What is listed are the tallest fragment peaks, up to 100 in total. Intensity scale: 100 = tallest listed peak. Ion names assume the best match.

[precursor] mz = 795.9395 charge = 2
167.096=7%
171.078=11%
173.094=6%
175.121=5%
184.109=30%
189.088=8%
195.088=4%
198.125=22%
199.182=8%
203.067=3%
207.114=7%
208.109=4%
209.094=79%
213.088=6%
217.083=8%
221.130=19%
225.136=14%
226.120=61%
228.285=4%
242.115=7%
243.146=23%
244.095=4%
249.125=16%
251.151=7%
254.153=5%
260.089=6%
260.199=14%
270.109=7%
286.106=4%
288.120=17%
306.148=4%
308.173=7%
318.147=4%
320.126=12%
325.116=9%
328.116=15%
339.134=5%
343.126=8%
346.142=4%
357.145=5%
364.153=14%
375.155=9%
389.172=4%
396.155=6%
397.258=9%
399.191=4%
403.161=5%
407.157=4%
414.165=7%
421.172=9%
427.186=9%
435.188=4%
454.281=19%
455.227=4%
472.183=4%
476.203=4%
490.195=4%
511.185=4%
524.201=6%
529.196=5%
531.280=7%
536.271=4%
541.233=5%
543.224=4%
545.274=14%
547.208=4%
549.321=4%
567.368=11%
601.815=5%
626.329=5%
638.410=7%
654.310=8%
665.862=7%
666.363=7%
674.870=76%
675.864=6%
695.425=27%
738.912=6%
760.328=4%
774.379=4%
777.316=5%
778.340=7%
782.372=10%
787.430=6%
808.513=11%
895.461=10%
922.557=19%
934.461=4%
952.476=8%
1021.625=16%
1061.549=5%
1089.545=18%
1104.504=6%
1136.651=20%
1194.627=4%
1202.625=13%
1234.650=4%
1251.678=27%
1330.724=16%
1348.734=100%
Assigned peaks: internal GH = 195.088, internal PN(+0.98) = 213.088, b2-H2O = 225.136, b2-NH3 = 226.120, b2 = 243.146, internal HL = 251.151, y2 = 260.199, internal IGH = 308.173, internal PN(+0.98)D = 328.116, y3 = 397.258, internal PN(+0.98)DV = 427.186, y4 = 454.281, b4 = 455.227, internal PN(+0.98)DVN = 541.233, y5 = 567.368, y6 = 638.410, internal PN(+0.98)DVNL = 654.310, y13-H2O++ = 665.862, y13-NH3++ = 666.363, y13++ = 674.870, y7 = 695.425, y14++ = 738.912, p-NH3++ = 787.430, y8 = 808.513, y9 = 922.557, y10 = 1021.625, y11 = 1136.651, b12 = 1194.627, y12-NH3 = 1234.650, y12 = 1251.678, y13-H2O = 1330.724, y13 = 1348.734
First choice: NKPN(+0.98)DVNLGAIGHLK
Confidence in the match: 99%
Chemical formula: C69H115N21O22; Precursor mass error: +7.5 ppm; Share of listed intensity explained: 50%; Bond coverage: 13 of 14; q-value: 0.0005; Measured neutral mass: 1589.864 Da

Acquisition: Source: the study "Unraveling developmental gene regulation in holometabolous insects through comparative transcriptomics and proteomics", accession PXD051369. Source organism: Bombyx mori. Cleaved with trypsin. Tandem mass spectra were obtained on Orbitrap Exploris 480 by means of HCD fragmentation.